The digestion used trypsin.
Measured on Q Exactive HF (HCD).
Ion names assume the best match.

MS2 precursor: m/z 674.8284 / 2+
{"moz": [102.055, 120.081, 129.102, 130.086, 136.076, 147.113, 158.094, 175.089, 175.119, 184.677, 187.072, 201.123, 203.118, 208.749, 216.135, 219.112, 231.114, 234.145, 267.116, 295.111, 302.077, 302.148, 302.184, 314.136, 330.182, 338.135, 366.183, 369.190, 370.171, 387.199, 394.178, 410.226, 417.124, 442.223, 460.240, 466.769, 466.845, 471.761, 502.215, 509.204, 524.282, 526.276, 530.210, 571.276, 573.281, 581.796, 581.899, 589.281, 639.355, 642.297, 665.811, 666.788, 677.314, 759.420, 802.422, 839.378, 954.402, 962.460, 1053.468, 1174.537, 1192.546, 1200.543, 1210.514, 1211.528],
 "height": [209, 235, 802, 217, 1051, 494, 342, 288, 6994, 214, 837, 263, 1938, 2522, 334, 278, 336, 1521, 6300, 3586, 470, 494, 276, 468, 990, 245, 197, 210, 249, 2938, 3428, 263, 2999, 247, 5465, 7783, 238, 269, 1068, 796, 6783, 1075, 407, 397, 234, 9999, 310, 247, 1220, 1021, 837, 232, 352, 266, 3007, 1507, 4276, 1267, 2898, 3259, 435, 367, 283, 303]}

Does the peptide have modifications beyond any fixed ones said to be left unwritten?
None to report.

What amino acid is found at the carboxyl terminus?
R, arginine.

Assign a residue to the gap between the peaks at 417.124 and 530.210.
Peak-to-peak difference 113.086; matches leucine or isoleucine (L/I), residue mass 113.084.

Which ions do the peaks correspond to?
175.119 → y1
387.199 → y3
410.226 → y6 2+
466.769 → y7 2+
524.282 → y8 2+
581.796 → y9 2+
187.072 → b2
417.124 → b4
530.210 → b5
962.460 → b8
1174.537 → b10
158.094 → y1-NH3
369.190 → y3-H2O
370.171 → y3-NH3
526.276 → y4-NH3
639.355 → y5-NH3
802.422 → y6-NH3
573.281 → y9-NH3 2+
502.215 → a5
136.076 → immonium Y

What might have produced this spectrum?
ADDDIYLRPDR
Estimated confidence: 99%
Could also be: none found

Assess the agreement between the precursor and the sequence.
The computed m/z is 674.8282; the error is therefore +0.3 ppm.

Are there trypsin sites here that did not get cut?
No missed cleavages.

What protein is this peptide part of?
Probable beta-1,3-galactosyltransferase 12 (B3GALT12, Q66GS2), residues 213 to 223; number of other genes with the same peptide: 7.